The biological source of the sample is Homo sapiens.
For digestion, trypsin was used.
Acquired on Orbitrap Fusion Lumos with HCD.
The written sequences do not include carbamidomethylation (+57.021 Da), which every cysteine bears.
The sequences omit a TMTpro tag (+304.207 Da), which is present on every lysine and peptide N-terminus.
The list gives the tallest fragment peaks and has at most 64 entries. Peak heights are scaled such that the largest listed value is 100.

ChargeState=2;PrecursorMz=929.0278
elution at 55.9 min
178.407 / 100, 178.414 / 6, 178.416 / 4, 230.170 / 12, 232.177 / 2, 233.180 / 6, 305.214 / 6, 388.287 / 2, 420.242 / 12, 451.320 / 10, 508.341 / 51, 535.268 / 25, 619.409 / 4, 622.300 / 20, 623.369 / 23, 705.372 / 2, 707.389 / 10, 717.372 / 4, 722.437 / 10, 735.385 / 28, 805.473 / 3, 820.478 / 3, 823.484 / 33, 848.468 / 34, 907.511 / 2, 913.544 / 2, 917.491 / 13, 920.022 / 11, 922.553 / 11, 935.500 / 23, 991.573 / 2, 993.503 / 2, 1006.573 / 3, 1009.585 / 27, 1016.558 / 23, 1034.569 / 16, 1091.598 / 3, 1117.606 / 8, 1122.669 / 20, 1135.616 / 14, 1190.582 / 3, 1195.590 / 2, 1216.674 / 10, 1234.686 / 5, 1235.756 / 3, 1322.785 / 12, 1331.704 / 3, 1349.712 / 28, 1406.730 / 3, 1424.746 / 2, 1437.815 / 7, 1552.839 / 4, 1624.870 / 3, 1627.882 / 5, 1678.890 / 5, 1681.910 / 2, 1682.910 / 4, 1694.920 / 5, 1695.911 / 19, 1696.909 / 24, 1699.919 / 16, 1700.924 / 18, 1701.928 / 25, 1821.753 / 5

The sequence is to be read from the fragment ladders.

The precursor at m/z 929.0278 with charge 2+ has a neutral mass of 1856.041 Da.

We read the y series from the C-terminus, starting from water plus a proton (19.018):
y1 451.320: +432.302 = K(+304.21)
y2 508.341: +57.021 = G
y3 623.369: +115.028 = D
y4 722.437: +99.068 = V
y5 823.484: +101.047 = T
y6 922.553: +99.069 = V
y7 1009.585: +87.032 = S
y8 1122.669: +113.084 = L/I
y9 1235.756: +113.087 = L/I
y10 1322.785: +87.029 = S
y11 1437.815: +115.030 = D
Last y ion to MH+: 419.23 = D with the terminal +304.21

b ions read from the N-terminal end; the starting point is a proton (1.007):
b1 420.242: +419.235 = D with the terminal +304.21
b2 535.268: +115.026 = D
b3 622.300: +87.032 = S
b4 735.385: +113.085 = L/I
b5 848.468: +113.083 = L/I
b6 935.500: +87.032 = S
b7 1034.569: +99.069 = V
b8 1135.616: +101.047 = T
b9 1234.686: +99.070 = V
b10 1349.712: +115.026 = D
b11 1406.730: +57.018 = G
Between the last b ion and the whole peptide (MH+ - H2O): 432.31 = K(+304.21)

The match is the peptide DDSILSVTVDGK. Its calculated mass is 1856.039 Da. The ladders do not distinguish L from I.

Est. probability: 99%
Assigned peaks: y1 at 451.320; y2 at 508.341; y3 at 623.369; y4 at 722.437; y5 at 823.484; y6 at 922.553; y7 at 1009.585; y8 at 1122.669; y9 at 1235.756; y10 at 1322.785; y11 at 1437.815; b1 at 420.242; b2 at 535.268; b3 at 622.300; b4 at 735.385; b5 at 848.468; b6 at 935.500; b7 at 1034.569; b8 at 1135.616; b9 at 1234.686; b10 at 1349.712; b11 at 1406.730; y5-H2O at 805.473; y7-H2O at 991.573; b4-H2O at 717.372; b6-H2O at 917.491; b7-H2O at 1016.558; b8-H2O at 1117.606; b9-H2O at 1216.674; b10-H2O at 1331.704; a4 at 707.389; a5 at 820.478; a6 at 907.511; a7 at 1006.573; p-H2O^2 at 920.022; tag ion at 305.214